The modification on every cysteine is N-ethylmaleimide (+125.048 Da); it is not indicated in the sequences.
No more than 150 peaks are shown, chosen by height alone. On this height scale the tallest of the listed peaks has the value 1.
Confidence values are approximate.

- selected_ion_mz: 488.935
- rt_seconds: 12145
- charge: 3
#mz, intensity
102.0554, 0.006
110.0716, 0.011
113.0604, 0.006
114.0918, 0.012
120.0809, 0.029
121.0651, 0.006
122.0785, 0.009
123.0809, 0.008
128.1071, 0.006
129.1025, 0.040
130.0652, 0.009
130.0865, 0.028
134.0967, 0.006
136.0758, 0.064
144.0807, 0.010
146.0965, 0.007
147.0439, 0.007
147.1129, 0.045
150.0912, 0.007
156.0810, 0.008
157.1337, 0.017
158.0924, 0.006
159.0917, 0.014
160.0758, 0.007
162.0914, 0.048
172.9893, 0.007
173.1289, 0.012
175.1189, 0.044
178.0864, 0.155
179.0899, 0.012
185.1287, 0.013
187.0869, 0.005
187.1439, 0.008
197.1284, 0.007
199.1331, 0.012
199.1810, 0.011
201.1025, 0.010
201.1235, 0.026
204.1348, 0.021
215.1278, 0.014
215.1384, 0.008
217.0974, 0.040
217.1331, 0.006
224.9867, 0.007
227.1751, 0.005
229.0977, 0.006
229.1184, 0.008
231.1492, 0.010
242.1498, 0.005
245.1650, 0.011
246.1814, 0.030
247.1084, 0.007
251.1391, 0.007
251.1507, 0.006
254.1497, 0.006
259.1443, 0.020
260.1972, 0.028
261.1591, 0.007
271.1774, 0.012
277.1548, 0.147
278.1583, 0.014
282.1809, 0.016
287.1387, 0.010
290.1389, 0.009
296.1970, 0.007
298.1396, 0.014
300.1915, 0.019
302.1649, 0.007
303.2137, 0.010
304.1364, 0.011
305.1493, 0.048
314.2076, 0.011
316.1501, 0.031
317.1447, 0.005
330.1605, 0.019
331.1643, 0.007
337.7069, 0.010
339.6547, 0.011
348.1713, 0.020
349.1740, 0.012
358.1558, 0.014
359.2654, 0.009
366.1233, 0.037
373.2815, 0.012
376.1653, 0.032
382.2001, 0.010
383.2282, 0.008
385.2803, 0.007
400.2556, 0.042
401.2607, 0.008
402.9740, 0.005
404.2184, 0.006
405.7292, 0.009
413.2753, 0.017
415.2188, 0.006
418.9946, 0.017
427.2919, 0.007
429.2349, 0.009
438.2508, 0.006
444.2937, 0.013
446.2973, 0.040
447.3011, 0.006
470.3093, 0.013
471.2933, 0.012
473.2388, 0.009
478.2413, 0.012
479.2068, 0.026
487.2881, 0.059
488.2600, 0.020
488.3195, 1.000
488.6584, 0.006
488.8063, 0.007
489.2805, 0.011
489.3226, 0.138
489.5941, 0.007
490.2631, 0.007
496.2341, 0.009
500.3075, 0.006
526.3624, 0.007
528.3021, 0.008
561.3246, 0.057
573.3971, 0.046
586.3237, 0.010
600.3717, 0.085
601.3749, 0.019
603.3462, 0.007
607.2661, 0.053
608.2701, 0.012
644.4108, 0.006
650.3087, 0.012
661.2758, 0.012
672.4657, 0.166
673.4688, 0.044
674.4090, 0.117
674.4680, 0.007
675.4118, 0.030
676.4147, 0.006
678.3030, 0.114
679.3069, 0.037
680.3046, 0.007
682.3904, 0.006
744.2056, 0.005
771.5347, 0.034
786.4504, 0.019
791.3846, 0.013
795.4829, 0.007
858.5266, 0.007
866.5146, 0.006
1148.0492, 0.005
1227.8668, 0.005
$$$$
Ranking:
- CHLQAILDSLVK	very strong
Chemical formula: C65H109N17O19S; Calculated mass: 1463.7806 Da; Share of listed intensity explained: 22%; Cleavages seen: 10 of 11; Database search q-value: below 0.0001; Measured neutral mass: 1463.783 Da; Order not shown by the fragments: C1-H2
Peak annotations: 110.0716 [imm(H)], 129.1025 [y1-H2O], 130.0865 [y1-NH3], 147.1129 [y1], 215.1384 [y4-NH3²⁺], 246.1814 [y2], 282.1809 [int(SLV-H2O)], 298.1396 [int(LDS-H2O)], 300.1915 [int(SLV)], 304.1364 [b4²⁺], 316.1501 [int(LDS)], 337.7069 [y6²⁺], 339.6547 [b5²⁺], 359.2654 [y3], 366.1233 [b2], 415.2188 [int(DSLV)], 429.2349 [int(ILDS)], 446.2973 [y4], 447.3011 [y4 13C], 479.2068 [b3], 561.3246 [y5], 607.2661 [b4], 608.2701 [b4 13C], 650.3087 [a5], 661.2758 [b5-NH3], 674.4090 [y6], 675.4118 [y6 13C], 676.4147 [y6 13C2], 678.3030 [b5], 679.3069 [b5 13C], 680.3046 [b5 13C2], 791.3846 [b6], 858.5266 [y8]

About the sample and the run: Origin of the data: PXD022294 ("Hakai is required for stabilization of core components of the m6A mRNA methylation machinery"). Organism(s): Drosophila melanogaster. The sample: strain: S2R+; material: cells; genotype: control knockdown (lacZ dsRNA). The digestion used trypsin. MS/MS on Q Exactive Plus, fragmentation by HCD.